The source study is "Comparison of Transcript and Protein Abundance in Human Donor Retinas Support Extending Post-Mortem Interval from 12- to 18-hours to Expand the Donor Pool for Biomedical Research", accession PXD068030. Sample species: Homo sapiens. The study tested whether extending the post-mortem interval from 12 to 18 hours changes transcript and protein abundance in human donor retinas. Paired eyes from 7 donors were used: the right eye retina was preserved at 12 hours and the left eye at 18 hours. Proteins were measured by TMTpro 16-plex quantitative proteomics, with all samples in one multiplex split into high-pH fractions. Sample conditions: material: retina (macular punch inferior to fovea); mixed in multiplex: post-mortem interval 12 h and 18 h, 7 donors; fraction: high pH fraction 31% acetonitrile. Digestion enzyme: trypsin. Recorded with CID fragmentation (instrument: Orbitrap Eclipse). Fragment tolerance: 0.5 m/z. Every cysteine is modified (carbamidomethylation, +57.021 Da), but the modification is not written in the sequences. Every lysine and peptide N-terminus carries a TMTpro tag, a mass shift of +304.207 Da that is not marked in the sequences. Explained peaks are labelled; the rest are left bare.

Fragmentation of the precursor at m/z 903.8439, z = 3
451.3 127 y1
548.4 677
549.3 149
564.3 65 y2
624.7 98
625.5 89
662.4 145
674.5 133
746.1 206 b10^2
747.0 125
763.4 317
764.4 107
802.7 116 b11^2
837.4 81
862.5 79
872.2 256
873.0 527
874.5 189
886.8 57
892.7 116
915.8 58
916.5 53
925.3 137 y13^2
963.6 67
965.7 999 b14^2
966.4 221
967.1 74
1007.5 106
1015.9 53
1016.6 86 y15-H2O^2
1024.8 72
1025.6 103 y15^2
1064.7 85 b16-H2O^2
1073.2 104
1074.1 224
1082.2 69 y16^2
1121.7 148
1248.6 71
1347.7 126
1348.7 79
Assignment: LELNSMQEQLIQAQNTLK (medium); or TLKGLNSESM[+15.9949]TEETLK (very low)
Another sequence also explains some of the peaks.